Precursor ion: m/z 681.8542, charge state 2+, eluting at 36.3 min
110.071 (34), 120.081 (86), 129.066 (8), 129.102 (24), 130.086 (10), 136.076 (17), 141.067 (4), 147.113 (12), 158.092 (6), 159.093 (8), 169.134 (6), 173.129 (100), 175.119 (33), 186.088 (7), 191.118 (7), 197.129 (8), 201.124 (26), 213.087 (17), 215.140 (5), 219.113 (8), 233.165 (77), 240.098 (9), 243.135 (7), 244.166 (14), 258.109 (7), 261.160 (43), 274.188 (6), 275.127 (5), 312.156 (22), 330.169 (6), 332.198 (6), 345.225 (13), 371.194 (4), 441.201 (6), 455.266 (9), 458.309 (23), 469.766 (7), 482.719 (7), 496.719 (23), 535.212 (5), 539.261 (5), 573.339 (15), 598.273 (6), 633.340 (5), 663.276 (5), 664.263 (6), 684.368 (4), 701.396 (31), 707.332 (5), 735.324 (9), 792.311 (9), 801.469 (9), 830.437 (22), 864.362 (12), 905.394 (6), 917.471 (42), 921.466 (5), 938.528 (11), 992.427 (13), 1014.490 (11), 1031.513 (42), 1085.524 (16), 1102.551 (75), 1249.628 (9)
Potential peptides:
1. LFANSEQDLAVR (99%)
Molecular formula: C59H95N17O20
Monoisotopic mass: 1361.6939 Da
Bonds covered: 11 of 11
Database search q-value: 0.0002
Neutral mass: 1361.694 Da
Annotated peaks:
120.081  imm. F
158.092  y(1)-NH3
175.119  y(1)
186.088  internal-AN
191.118  internal-FA-CO
219.113  internal-FA
233.165  a(2)
240.098  internal-EQ-H2O
258.109  internal-EQ
261.160  b(2)
274.188  y(2)
332.198  b(3)
345.225  y(3)
458.309  y(4)
573.339  y(5)
684.368  y(6)-NH3
701.396  y(6)
830.437  y(7)
905.394  b(8)
917.471  y(8)
1014.490  y(9)-NH3
1031.513  y(9)
1085.524  y(10)-NH3
1102.551  y(10)
1249.628  y(11)

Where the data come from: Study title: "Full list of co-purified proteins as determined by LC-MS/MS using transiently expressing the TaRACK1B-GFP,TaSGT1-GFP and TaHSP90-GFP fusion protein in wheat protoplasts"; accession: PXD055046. The origin of the sample is Triticum aestivum. Recorded for this sample: material: protoplasts; genotype: transient expression of TaSGT1-GFP; treatment: bait TaSGT1-GFP; time: 16 h after transfection; extract: immunoprecipitation eluate. The proteins had been digested by trypsin. Fragmentation | HCD.